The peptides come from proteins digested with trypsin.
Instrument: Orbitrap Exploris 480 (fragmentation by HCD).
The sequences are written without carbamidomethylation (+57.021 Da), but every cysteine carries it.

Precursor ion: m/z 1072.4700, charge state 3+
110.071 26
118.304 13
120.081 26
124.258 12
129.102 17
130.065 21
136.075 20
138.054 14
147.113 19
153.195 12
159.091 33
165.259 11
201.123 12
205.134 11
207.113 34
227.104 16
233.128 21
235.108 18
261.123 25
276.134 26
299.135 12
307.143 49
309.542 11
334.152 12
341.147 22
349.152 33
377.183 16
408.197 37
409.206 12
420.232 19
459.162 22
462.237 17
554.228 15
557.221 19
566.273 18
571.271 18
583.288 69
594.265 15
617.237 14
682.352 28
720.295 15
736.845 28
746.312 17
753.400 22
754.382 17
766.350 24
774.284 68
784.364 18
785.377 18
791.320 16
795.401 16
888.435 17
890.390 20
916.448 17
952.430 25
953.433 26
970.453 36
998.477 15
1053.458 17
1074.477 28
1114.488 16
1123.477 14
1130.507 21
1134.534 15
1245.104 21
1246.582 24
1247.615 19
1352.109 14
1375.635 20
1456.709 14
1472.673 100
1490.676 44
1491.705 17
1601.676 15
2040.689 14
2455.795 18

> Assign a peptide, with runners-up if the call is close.
1. FQTPYFWPSNCWEPENTDYAVYLCK | firm

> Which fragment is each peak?
m/z 120.081: imm F
m/z 129.102: y1-H2O
m/z 136.075: imm Y
m/z 147.113: y1
m/z 159.091: imm W
m/z 207.113: internal YA-CO
m/z 227.104: internal EP
m/z 233.128: internal PY-CO
m/z 235.108: internal YA
m/z 261.123: internal PY
m/z 276.134: b2
m/z 299.135: internal PSN
m/z 307.143: y2
m/z 341.147: internal PEN
m/z 377.183: b3
m/z 420.232: y3
m/z 459.162: internal PSNC
m/z 557.221: internal PENTD
m/z 566.273: y4-NH3
m/z 583.288: y4
m/z 682.352: y5
m/z 736.845: y12^2
m/z 753.400: y6
m/z 766.350: b6-H2O
m/z 774.284: internal PSNCWE
m/z 784.364: b6
m/z 916.448: y7
m/z 952.430: b7-H2O
m/z 953.433: b7-NH3
m/z 970.453: b7
m/z 1114.488: y18-H2O^2
m/z 1123.477: y18^2
m/z 1246.582: y10
m/z 1375.635: y11
m/z 1472.673: y12